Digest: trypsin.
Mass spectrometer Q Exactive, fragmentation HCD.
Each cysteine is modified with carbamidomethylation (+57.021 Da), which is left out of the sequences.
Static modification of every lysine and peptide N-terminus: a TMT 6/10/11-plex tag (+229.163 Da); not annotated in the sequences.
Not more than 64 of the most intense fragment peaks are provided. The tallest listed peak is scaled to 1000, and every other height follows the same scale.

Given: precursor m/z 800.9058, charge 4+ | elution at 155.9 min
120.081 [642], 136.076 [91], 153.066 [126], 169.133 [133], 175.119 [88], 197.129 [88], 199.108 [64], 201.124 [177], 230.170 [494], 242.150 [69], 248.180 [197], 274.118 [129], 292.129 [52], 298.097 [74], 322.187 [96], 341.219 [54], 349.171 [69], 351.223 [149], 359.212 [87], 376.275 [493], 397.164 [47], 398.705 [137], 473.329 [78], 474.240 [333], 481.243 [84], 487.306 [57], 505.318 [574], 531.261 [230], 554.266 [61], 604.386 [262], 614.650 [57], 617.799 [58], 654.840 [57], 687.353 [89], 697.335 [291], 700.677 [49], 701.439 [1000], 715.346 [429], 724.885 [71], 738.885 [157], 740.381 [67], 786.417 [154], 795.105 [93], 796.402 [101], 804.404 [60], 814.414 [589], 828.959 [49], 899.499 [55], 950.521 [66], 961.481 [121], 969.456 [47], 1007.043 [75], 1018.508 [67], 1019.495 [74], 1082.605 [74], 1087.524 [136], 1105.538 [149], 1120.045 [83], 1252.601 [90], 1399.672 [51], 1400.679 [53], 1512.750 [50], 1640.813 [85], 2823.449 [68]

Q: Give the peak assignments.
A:
376.275,y1
505.318,y2
604.386,y3
701.439,y4
351.223,y4(2+)
796.402,y18(3+)
359.212,b1
474.240,b2
531.261,b3
715.346,b5
814.414,b6
961.481,b7
1018.508,b8
1105.538,b9
1252.601,b10
1399.672,b11
1512.750,b12
1640.813,b13
969.456,b15(2+)
487.306,y2-H2O
899.499,y6-NH3
697.335,b5-H2O
1087.524,b9-H2O
687.353,a5
786.417,a6
169.133,int PV-CO
197.129,int PV
199.108,int TP
201.124,int VT
242.150,int LQ
274.118,int FGS-H2O
292.129,int FGS
298.097,int HC
397.164,int HCV
120.081,F immonium
230.170,whole tag
1400.679,b11 13C

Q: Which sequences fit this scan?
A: EDGPSVFGSFFLQHCVTM(+15.99)NTPVEK - 90%

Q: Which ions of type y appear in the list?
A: y1, y2, y3, y4 and y18.

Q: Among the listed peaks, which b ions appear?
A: b1, b2, b3, b5, b6, b7, b8, b9, b10, b11, b12, b13 and b15.

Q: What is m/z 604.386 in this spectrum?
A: m/z 604.386 represents y3, namely the last 3 residues (VEK), charge 1+.